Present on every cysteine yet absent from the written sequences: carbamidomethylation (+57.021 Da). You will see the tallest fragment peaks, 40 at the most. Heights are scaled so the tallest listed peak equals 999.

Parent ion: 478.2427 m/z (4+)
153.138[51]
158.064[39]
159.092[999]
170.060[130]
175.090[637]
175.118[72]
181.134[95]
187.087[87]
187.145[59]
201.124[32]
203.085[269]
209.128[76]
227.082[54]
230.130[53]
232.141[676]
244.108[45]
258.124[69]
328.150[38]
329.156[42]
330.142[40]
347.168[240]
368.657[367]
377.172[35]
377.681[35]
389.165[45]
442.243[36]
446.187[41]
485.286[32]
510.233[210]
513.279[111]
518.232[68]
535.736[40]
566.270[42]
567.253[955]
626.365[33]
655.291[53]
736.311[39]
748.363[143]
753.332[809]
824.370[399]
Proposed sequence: RDGLALTLSNDVHGNDGR
Est. probability: 0.99
Competing matches: n/a
PTMs: none
Molecular formula: C77H128N28O29
Observed mass: 1908.942 Da
Stretches of unproven order: R1-G3, T7-L8, S9-D11, G14-N15
Assignments:
153.138[51] unassigned
158.064[39] unassigned
159.092[999] unassigned
170.060[130] unassigned
175.090[637] unassigned
175.118[72] y1+
181.134[95] unassigned
187.087[87] unassigned
187.145[59] unassigned
201.124[32] unassigned
203.085[269] unassigned
209.128[76] unassigned
227.082[54] unassigned
230.130[53] unassigned
232.141[676] y2+
244.108[45] unassigned
258.124[69] unassigned
328.150[38] y6++
329.156[42] b3+
330.142[40] y3-NH3+
347.168[240] y3+
368.657[367] unassigned
377.172[35] unassigned
377.681[35] y7++
389.165[45] unassigned
442.243[36] b4+
446.187[41] unassigned
485.286[32] a5+
510.233[210] unassigned
513.279[111] b5+
518.232[68] y5+
535.736[40] y10++
566.270[42] unassigned
567.253[955] unassigned
626.365[33] b6+
655.291[53] y6+
736.311[39] unassigned
748.363[143] unassigned
753.332[809] unassigned
824.370[399] unassigned

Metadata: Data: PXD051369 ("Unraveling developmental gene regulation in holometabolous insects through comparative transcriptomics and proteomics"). Sample: Bombyx mori. Sample details: material: whole animal; time: egg, freshly laid (white); stage: egg. The protease here was trypsin. Acquisition: HCD on Orbitrap Exploris 480.